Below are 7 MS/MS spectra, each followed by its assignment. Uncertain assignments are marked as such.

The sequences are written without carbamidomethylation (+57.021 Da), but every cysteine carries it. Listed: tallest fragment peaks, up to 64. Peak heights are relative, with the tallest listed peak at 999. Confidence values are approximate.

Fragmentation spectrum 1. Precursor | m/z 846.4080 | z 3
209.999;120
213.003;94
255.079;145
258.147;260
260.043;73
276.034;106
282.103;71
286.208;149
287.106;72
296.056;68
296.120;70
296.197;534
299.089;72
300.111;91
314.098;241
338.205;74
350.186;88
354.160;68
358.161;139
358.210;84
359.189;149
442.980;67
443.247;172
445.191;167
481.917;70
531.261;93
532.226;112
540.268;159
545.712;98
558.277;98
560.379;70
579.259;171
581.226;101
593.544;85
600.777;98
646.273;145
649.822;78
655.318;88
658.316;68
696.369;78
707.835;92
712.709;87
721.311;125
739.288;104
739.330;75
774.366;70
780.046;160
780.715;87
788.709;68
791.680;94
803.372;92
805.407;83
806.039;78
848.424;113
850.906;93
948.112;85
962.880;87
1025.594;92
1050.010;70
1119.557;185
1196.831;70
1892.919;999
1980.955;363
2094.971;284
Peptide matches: {"LSIEDSPTSSADSKPKESVSSEEK": 0.60}
Assigned peaks:
209.999;120 (n/a)
213.003;94 (n/a)
255.079;145 (n/a)
258.147;260 (y(2)-H2O)
260.043;73 (n/a)
276.034;106 (n/a)
282.103;71 (n/a)
286.208;149 (a(3))
287.106;72 (n/a)
296.056;68 (n/a)
296.120;70 (n/a)
296.197;534 (b(3)-H2O)
299.089;72 (n/a)
300.111;91 (n/a)
314.098;241 (n/a)
338.205;74 (n/a)
350.186;88 (n/a)
354.160;68 (n/a)
358.161;139 (int(IED))
358.210;84 (n/a)
359.189;149 (n/a)
442.980;67 (n/a)
443.247;172 (b(4))
445.191;167 (int(SIED))
481.917;70 (n/a)
531.261;93 (n/a)
532.226;112 (n/a)
540.268;159 (b(5)-H2O)
545.712;98 (n/a)
558.277;98 (b(5))
560.379;70 (n/a)
579.259;171 (y(5))
581.226;101 (n/a)
593.544;85 (n/a)
600.777;98 (n/a)
646.273;145 (n/a)
649.822;78 (n/a)
655.318;88 (n/a)
658.316;68 (n/a)
696.369;78 (n/a)
707.835;92 (n/a)
712.709;87 (n/a)
721.311;125 (n/a)
739.288;104 (n/a)
739.330;75 (n/a)
774.366;70 (n/a)
780.046;160 (n/a)
780.715;87 (n/a)
788.709;68 (n/a)
791.680;94 (n/a)
803.372;92 (n/a)
805.407;83 (n/a)
806.039;78 (n/a)
848.424;113 (n/a)
850.906;93 (n/a)
948.112;85 (n/a)
962.880;87 (n/a)
1025.594;92 (n/a)
1050.010;70 (n/a)
1119.557;185 (y(10))
1196.831;70 (n/a)
1892.919;999 (y(18))
1980.955;363 (n/a)
2094.971;284 (y(20))

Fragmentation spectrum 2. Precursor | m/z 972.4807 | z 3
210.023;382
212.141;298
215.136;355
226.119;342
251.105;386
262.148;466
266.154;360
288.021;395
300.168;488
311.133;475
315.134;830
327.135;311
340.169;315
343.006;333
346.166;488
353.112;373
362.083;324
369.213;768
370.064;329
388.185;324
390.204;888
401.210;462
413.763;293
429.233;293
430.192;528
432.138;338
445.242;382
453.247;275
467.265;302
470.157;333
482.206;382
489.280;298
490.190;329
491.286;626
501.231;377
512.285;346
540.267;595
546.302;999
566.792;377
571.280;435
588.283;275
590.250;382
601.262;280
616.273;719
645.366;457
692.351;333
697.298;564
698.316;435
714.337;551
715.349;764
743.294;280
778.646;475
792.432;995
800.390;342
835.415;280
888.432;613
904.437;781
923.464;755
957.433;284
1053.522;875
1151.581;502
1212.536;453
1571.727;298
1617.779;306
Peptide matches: {"ATAGEANVPFLSVSGSEFVEMFVGVGASR": 0.90}
Assigned peaks:
210.023;382 (n/a)
212.141;298 (n/a)
215.136;355 (n/a)
226.119;342 (b(3)-H2O)
251.105;386 (n/a)
262.148;466 (y(2))
266.154;360 (n/a)
288.021;395 (n/a)
300.168;488 (n/a)
311.133;475 (n/a)
315.134;830 (n/a)
327.135;311 (n/a)
340.169;315 (n/a)
343.006;333 (n/a)
346.166;488 (n/a)
353.112;373 (n/a)
362.083;324 (n/a)
369.213;768 (n/a)
370.064;329 (n/a)
388.185;324 (n/a)
390.204;888 (y(4))
401.210;462 (n/a)
413.763;293 (n/a)
429.233;293 (n/a)
430.192;528 (b(5))
432.138;338 (n/a)
445.242;382 (int(PFLS))
453.247;275 (n/a)
467.265;302 (n/a)
470.157;333 (n/a)
482.206;382 (n/a)
489.280;298 (y(5))
490.190;329 (n/a)
491.286;626 (n/a)
501.231;377 (b(6))
512.285;346 (n/a)
540.267;595 (n/a)
546.302;999 (y(6))
566.792;377 (n/a)
571.280;435 (n/a)
588.283;275 (n/a)
590.250;382 (n/a)
601.262;280 (n/a)
616.273;719 (n/a)
645.366;457 (y(7))
692.351;333 (n/a)
697.298;564 (n/a)
698.316;435 (n/a)
714.337;551 (b(8))
715.349;764 (n/a)
743.294;280 (n/a)
778.646;475 (n/a)
792.432;995 (y(8))
800.390;342 (n/a)
835.415;280 (n/a)
888.432;613 (n/a)
904.437;781 (n/a)
923.464;755 (y(9))
957.433;284 (n/a)
1053.522;875 (b(11)-H2O)
1151.581;502 (y(11))
1212.536;453 (n/a)
1571.727;298 (y(15))
1617.779;306 (b(17))

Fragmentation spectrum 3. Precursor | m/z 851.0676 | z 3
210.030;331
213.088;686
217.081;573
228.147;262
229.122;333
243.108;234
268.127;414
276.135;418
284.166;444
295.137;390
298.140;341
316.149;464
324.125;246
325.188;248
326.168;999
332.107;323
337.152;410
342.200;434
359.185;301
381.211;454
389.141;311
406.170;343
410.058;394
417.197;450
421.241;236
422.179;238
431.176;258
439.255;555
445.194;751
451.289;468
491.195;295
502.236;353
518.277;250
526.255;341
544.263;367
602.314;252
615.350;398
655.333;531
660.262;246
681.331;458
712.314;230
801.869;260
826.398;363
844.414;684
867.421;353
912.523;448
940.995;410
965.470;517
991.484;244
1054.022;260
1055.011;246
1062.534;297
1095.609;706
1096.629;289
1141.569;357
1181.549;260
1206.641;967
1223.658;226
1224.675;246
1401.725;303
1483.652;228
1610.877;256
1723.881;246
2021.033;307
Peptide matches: {"TDPDLLYNQFYSEVNAYHYAK": 0.90}
Assigned peaks:
210.030;331 (n/a)
213.088;686 (n/a)
217.081;573 (b(2))
228.147;262 (n/a)
229.122;333 (n/a)
243.108;234 (n/a)
268.127;414 (n/a)
276.135;418 (n/a)
284.166;444 (n/a)
295.137;390 (n/a)
298.140;341 (n/a)
316.149;464 (n/a)
324.125;246 (n/a)
325.188;248 (n/a)
326.168;999 (n/a)
332.107;323 (n/a)
337.152;410 (n/a)
342.200;434 (n/a)
359.185;301 (n/a)
381.211;454 (y(3))
389.141;311 (n/a)
406.170;343 (n/a)
410.058;394 (n/a)
417.197;450 (n/a)
421.241;236 (n/a)
422.179;238 (n/a)
431.176;258 (n/a)
439.255;555 (n/a)
445.194;751 (n/a)
451.289;468 (n/a)
491.195;295 (n/a)
502.236;353 (n/a)
518.277;250 (y(4))
526.255;341 (n/a)
544.263;367 (n/a)
602.314;252 (n/a)
615.350;398 (n/a)
655.333;531 (b(6))
660.262;246 (n/a)
681.331;458 (y(5))
712.314;230 (n/a)
801.869;260 (y(13)-NH3 2+)
826.398;363 (n/a)
844.414;684 (n/a)
867.421;353 (n/a)
912.523;448 (n/a)
940.995;410 (n/a)
965.470;517 (y(8))
991.484;244 (n/a)
1054.022;260 (n/a)
1055.011;246 (n/a)
1062.534;297 (n/a)
1095.609;706 (n/a)
1096.629;289 (n/a)
1141.569;357 (n/a)
1181.549;260 (y(10))
1206.641;967 (n/a)
1223.658;226 (n/a)
1224.675;246 (n/a)
1401.725;303 (n/a)
1483.652;228 (n/a)
1610.877;256 (n/a)
1723.881;246 (n/a)
2021.033;307 (n/a)

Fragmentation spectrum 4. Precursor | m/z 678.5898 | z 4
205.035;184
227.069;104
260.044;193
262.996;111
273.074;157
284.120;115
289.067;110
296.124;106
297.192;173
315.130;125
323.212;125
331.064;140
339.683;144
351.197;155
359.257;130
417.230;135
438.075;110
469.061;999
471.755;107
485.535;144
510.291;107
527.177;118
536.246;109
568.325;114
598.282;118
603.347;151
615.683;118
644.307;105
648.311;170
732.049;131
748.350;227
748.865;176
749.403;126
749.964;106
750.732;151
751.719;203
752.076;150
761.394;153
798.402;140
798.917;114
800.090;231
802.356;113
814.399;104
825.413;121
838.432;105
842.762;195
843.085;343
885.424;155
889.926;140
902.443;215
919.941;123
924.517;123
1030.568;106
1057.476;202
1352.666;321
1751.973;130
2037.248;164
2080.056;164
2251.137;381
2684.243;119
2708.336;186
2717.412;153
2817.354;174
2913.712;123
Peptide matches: {"ANEFGIKLEDVSITHMTFGPEFTK": 0.90}
Assigned peaks:
205.035;184 (n/a)
227.069;104 (n/a)
260.044;193 (n/a)
262.996;111 (n/a)
273.074;157 (n/a)
284.120;115 (n/a)
289.067;110 (n/a)
296.124;106 (n/a)
297.192;173 (n/a)
315.130;125 (b(3))
323.212;125 (n/a)
331.064;140 (n/a)
339.683;144 (y(6) 2+)
351.197;155 (n/a)
359.257;130 (n/a)
417.230;135 (n/a)
438.075;110 (n/a)
469.061;999 (n/a)
471.755;107 (n/a)
485.535;144 (n/a)
510.291;107 (n/a)
527.177;118 (n/a)
536.246;109 (n/a)
568.325;114 (n/a)
598.282;118 (n/a)
603.347;151 (n/a)
615.683;118 (n/a)
644.307;105 (n/a)
648.311;170 (y(11) 2+)
732.049;131 (n/a)
748.350;227 (n/a)
748.865;176 (n/a)
749.403;126 (n/a)
749.964;106 (n/a)
750.732;151 (y(20) 3+)
751.719;203 (n/a)
752.076;150 (n/a)
761.394;153 (n/a)
798.402;140 (n/a)
798.917;114 (n/a)
800.090;231 (n/a)
802.356;113 (n/a)
814.399;104 (n/a)
825.413;121 (y(7))
838.432;105 (n/a)
842.762;195 (y(22) 3+)
843.085;343 (n/a)
885.424;155 (n/a)
889.926;140 (n/a)
902.443;215 (n/a)
919.941;123 (y(16) 2+)
924.517;123 (n/a)
1030.568;106 (n/a)
1057.476;202 (n/a)
1352.666;321 (n/a)
1751.973;130 (n/a)
2037.248;164 (n/a)
2080.056;164 (y(18))
2251.137;381 (n/a)
2684.243;119 (n/a)
2708.336;186 (n/a)
2717.412;153 (n/a)
2817.354;174 (n/a)
2913.712;123 (n/a)

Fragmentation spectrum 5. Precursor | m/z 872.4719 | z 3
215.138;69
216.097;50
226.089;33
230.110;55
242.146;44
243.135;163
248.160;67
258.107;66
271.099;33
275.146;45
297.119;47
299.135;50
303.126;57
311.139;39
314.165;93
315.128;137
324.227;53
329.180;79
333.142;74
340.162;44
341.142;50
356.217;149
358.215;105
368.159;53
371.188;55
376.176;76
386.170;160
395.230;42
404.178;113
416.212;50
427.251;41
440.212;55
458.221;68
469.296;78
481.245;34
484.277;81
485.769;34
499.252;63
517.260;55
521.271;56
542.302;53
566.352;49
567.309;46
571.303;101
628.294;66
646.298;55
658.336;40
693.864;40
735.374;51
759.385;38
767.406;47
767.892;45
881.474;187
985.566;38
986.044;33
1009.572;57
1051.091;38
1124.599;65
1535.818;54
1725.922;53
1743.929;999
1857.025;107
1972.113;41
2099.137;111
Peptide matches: {"TSSGALELLPIFYVDKPLEFFTK": 0.99}
Assigned peaks:
215.138;69 (int(LE-CO))
216.097;50 (int(SGA))
226.089;33 (n/a)
230.110;55 (n/a)
242.146;44 (n/a)
243.135;163 (int(LE))
248.160;67 (y(2))
258.107;66 (b(3)-H2O)
271.099;33 (n/a)
275.146;45 (n/a)
297.119;47 (n/a)
299.135;50 (n/a)
303.126;57 (n/a)
311.139;39 (int(FY))
314.165;93 (n/a)
315.128;137 (b(4)-H2O)
324.227;53 (int(LLP))
329.180;79 (int(SGAL))
333.142;74 (b(4))
340.162;44 (n/a)
341.142;50 (n/a)
356.217;149 (int(LEL))
358.215;105 (int(PIF))
368.159;53 (n/a)
371.188;55 (n/a)
376.176;76 (n/a)
386.170;160 (b(5)-H2O)
395.230;42 (y(3))
404.178;113 (b(5))
416.212;50 (n/a)
427.251;41 (n/a)
440.212;55 (n/a)
458.221;68 (n/a)
469.296;78 (n/a)
481.245;34 (n/a)
484.277;81 (n/a)
485.769;34 (n/a)
499.252;63 (b(6)-H2O)
517.260;55 (b(6))
521.271;56 (n/a)
542.302;53 (y(4))
566.352;49 (n/a)
567.309;46 (n/a)
571.303;101 (n/a)
628.294;66 (b(7)-H2O)
646.298;55 (b(7))
658.336;40 (n/a)
693.864;40 (y(11) 2+)
735.374;51 (int(PIFYVD))
759.385;38 (b(8))
767.406;47 (y(12) 2+)
767.892;45 (n/a)
881.474;187 (y(7))
985.566;38 (y(16) 2+)
986.044;33 (n/a)
1009.572;57 (y(8))
1051.091;38 (n/a)
1124.599;65 (y(9))
1535.818;54 (n/a)
1725.922;53 (y(14)-H2O)
1743.929;999 (y(14))
1857.025;107 (y(15))
1972.113;41 (n/a)
2099.137;111 (y(17))

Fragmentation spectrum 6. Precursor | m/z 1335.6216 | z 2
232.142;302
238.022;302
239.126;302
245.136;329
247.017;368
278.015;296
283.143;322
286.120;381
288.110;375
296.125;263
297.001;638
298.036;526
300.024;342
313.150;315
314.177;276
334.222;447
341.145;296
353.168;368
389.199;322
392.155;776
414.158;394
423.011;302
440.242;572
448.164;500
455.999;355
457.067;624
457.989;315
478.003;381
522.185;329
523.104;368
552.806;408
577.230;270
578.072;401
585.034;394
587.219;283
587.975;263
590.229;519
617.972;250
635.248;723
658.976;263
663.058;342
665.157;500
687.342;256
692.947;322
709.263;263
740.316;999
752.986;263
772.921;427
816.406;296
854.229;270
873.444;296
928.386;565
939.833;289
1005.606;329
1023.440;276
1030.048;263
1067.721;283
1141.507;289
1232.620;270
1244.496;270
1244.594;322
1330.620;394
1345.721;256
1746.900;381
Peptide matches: {"DAPGMYYQPSESIATGSVNSETIPR": 0.60}
Assigned peaks:
232.142;302 (n/a)
238.022;302 (n/a)
239.126;302 (n/a)
245.136;329 (n/a)
247.017;368 (n/a)
278.015;296 (n/a)
283.143;322 (n/a)
286.120;381 (n/a)
288.110;375 (n/a)
296.125;263 (n/a)
297.001;638 (n/a)
298.036;526 (n/a)
300.024;342 (n/a)
313.150;315 (a(4))
314.177;276 (n/a)
334.222;447 (n/a)
341.145;296 (b(4))
353.168;368 (n/a)
389.199;322 (n/a)
392.155;776 (n/a)
414.158;394 (n/a)
423.011;302 (n/a)
440.242;572 (n/a)
448.164;500 (n/a)
455.999;355 (n/a)
457.067;624 (n/a)
457.989;315 (n/a)
478.003;381 (n/a)
522.185;329 (n/a)
523.104;368 (n/a)
552.806;408 (n/a)
577.230;270 (n/a)
578.072;401 (n/a)
585.034;394 (n/a)
587.219;283 (n/a)
587.975;263 (n/a)
590.229;519 (n/a)
617.972;250 (n/a)
635.248;723 (b(6))
658.976;263 (n/a)
663.058;342 (n/a)
665.157;500 (n/a)
687.342;256 (n/a)
692.947;322 (n/a)
709.263;263 (n/a)
740.316;999 (n/a)
752.986;263 (n/a)
772.921;427 (n/a)
816.406;296 (y(7))
854.229;270 (n/a)
873.444;296 (n/a)
928.386;565 (n/a)
939.833;289 (n/a)
1005.606;329 (n/a)
1023.440;276 (b(9))
1030.048;263 (n/a)
1067.721;283 (n/a)
1141.507;289 (n/a)
1232.620;270 (n/a)
1244.496;270 (n/a)
1244.594;322 (n/a)
1330.620;394 (n/a)
1345.721;256 (n/a)
1746.900;381 (n/a)

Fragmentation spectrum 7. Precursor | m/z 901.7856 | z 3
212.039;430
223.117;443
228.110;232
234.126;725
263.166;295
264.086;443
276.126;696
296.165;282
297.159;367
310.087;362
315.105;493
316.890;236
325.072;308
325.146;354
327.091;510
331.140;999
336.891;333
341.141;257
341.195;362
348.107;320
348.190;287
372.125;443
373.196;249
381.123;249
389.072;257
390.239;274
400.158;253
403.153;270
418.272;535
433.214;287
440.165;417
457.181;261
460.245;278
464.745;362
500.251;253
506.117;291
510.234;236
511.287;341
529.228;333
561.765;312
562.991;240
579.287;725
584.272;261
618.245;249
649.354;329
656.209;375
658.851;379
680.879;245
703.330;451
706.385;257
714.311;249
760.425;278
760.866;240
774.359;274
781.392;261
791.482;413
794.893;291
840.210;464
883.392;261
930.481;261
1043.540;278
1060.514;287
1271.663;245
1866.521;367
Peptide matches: {"TSSILNESIDPYLSFEFNDISIAK": 0.60}
Assigned peaks:
212.039;430 (n/a)
223.117;443 (n/a)
228.110;232 (n/a)
234.126;725 (n/a)
263.166;295 (n/a)
264.086;443 (n/a)
276.126;696 (n/a)
296.165;282 (n/a)
297.159;367 (n/a)
310.087;362 (n/a)
315.105;493 (n/a)
316.890;236 (n/a)
325.072;308 (n/a)
325.146;354 (n/a)
327.091;510 (n/a)
331.140;999 (n/a)
336.891;333 (n/a)
341.141;257 (n/a)
341.195;362 (n/a)
348.107;320 (n/a)
348.190;287 (n/a)
372.125;443 (n/a)
373.196;249 (n/a)
381.123;249 (n/a)
389.072;257 (n/a)
390.239;274 (n/a)
400.158;253 (n/a)
403.153;270 (n/a)
418.272;535 (y(4))
433.214;287 (n/a)
440.165;417 (n/a)
457.181;261 (n/a)
460.245;278 (n/a)
464.745;362 (n/a)
500.251;253 (n/a)
506.117;291 (n/a)
510.234;236 (n/a)
511.287;341 (n/a)
529.228;333 (n/a)
561.765;312 (n/a)
562.991;240 (n/a)
579.287;725 (n/a)
584.272;261 (n/a)
618.245;249 (n/a)
649.354;329 (n/a)
656.209;375 (n/a)
658.851;379 (n/a)
680.879;245 (n/a)
703.330;451 (n/a)
706.385;257 (n/a)
714.311;249 (n/a)
760.425;278 (y(7))
760.866;240 (n/a)
774.359;274 (n/a)
781.392;261 (n/a)
791.482;413 (n/a)
794.893;291 (n/a)
840.210;464 (n/a)
883.392;261 (n/a)
930.481;261 (n/a)
1043.540;278 (n/a)
1060.514;287 (b(10))
1271.663;245 (n/a)
1866.521;367 (n/a)

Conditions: Sampled organism(s): Saccharomyces cerevisiae. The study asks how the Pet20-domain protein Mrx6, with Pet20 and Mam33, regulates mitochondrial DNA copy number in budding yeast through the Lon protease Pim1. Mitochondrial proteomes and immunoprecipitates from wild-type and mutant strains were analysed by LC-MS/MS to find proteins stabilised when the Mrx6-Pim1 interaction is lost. The protein sample was treated with trypsin for digestion. Acquired on impact II. Fragments with a clear isotope pattern were recalculated as singly charged ions.